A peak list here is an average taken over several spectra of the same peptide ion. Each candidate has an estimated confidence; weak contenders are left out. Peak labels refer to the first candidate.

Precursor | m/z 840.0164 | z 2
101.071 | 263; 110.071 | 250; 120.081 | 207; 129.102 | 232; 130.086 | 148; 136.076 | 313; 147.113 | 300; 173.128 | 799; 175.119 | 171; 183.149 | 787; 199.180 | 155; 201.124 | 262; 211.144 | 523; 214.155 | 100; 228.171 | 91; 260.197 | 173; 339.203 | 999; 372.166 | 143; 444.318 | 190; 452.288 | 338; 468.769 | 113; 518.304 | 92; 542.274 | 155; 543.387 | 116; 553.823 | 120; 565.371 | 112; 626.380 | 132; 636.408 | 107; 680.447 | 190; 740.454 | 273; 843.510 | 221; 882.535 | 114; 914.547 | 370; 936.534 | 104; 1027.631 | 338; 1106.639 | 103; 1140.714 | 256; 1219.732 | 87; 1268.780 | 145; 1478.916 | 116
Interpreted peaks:
101.071,immonium Q
110.071,immonium H
129.102,y1-H2O
130.086,y1-NH3
136.076,immonium Y
147.113,y1
173.128,a2
183.149,internal PL-CO
201.124,b2
211.144,internal PL
260.197,y2
339.203,internal PLQ
372.166,internal AYH
444.318,y4
452.288,internal PLQL
543.387,y5
565.371,internal PLQLL
626.380,y11-NH3(2+)
636.408,internal PLQLLA
680.447,y6
843.510,y7
914.547,y8
1027.631,y9
1140.714,y10
1268.780,y11
1478.916,y13
Top hit: TVPLQLLAYHVALIK (confidence 0.99)
PTMs: none
Chemical formula: C81H135N19O19
Theoretical neutral mass: 1678.0182 Da
Bonds covered: 11 of 14
Order taken from the database: T1-V2, P3-L4, A12-L13

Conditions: The analysed material came from Escherichia coli. MS/MS fragmentation: HCD.